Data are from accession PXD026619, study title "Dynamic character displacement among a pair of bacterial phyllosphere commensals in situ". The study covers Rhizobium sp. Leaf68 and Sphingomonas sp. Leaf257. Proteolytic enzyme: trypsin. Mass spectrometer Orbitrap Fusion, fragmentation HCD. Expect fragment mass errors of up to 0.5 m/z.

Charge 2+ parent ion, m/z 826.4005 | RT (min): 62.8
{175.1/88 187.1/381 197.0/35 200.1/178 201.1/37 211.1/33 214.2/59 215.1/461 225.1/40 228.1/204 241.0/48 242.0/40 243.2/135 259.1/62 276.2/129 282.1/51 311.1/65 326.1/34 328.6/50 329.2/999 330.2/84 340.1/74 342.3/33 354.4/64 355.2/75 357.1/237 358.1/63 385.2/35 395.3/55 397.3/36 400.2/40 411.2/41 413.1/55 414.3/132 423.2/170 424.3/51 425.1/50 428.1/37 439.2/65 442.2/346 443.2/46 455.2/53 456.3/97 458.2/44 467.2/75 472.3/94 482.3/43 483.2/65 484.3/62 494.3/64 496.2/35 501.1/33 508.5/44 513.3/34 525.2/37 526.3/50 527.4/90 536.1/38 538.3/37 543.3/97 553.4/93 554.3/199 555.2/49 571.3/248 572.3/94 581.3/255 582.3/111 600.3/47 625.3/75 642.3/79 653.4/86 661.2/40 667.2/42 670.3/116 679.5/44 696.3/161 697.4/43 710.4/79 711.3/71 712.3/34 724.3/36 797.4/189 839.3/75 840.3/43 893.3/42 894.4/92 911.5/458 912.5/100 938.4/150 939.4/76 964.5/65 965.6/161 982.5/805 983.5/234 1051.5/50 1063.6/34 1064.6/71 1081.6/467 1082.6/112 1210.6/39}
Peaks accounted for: 329.2 [b3], 982.5 [y9], 1081.6 [y10], 215.1 [b2], 911.5 [y8], 187.1 [a2], 442.2 [b4], 581.3 [y5], 571.3 [b5], 983.5 [y9 13C], 554.3 [b5-NH3], 797.4 [y7], 423.2 [y3], 696.3 [y6], 938.4 [b9-H2O], 414.3 [a4], 276.2 [y2], 670.3 [b6], 1082.6 [y10 13C], 582.3 [y5 13C], 912.5 [y8 13C], 456.3 [y8^2+], 543.3 [a5], 572.3 [b5 13C], 553.4 [b5-H2O], 894.4 [y8-NH3], 175.1 [y1], 653.4 [b6-NH3], 642.3 [a6], 311.1 [b3-H2O], 964.5 [y9-H2O], 494.3 [y4], 555.2 [b5-NH3 13C], 443.2 [b4 13C], 697.4 [y6 13C], 893.3 [y8-H2O], 1210.6 [y11], 724.3 [b7-NH3], 197.0 [b2-H2O], 1063.6 [y10-H2O]
First choice: DVNLEVANTDSAFTR
ID confidence: near certain, 99%
Calculated mass: 1650.7849 Da
Matched intensity: 66%
Source protein: Phosphoribosylformylglycinamidine synthase subunit PurQ (purQ, A0A7Y7QV84)
Protein positions: 115-129